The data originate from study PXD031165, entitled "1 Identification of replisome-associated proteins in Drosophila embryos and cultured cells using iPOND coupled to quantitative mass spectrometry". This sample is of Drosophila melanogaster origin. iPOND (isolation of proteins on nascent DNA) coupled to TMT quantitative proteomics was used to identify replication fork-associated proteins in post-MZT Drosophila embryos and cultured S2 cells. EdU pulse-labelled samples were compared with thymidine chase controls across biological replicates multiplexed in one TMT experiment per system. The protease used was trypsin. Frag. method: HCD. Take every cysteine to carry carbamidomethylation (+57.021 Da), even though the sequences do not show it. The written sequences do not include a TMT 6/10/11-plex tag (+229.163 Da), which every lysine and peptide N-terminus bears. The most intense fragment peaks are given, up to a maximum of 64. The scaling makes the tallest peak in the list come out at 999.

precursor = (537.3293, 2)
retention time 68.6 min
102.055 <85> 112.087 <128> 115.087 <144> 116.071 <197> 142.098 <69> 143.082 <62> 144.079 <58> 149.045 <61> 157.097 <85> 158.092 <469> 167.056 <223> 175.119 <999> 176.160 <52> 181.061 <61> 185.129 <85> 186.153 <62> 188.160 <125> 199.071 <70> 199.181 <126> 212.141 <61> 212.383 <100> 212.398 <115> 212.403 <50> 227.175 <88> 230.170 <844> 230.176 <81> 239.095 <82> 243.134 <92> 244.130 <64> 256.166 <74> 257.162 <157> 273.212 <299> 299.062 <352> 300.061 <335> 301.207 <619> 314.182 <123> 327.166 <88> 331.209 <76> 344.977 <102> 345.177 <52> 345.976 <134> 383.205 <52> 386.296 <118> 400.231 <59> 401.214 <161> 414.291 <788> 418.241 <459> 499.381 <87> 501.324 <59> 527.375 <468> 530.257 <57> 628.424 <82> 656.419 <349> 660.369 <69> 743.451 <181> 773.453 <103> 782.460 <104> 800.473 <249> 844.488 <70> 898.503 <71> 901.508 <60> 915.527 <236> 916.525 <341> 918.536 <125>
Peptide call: ALLESGVR, 99%
Molecular formula: C44[13C]4H85N12[15N]O14 | Calculated monoisotopic mass: 1072.6443 Da | Precursor error: -0.3 ppm | Intensity explained: 66% | Bond coverage: 7 of 7 | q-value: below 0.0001 | Neutral mass: 1072.644 Da
Fragment assignments: 175.119 y1 | 230.170 whole tag | 414.291 b2 | 301.207 b1 | 158.092 y1-17 | 527.375 b3 | 418.241 y4 | 656.419 b4 | 273.212 a1 | 800.473 b6 | 743.451 b5 | 401.214 y4-17 | 257.162 y2-17 | 112.087 Imm-R-17 | 199.181 LL-28 internal | 314.182 y3-17 | 386.296 a2 | 782.460 b6-18 | 773.453 y7 | 243.134 LE internal | 227.175 LL internal | 499.381 a3 | 102.055 Imm-E | 157.097 GV internal | 628.424 a4 | 331.209 y3 | 660.369 y6 | 244.130 SGV internal | 400.231 y4-18 | 530.257 y5-17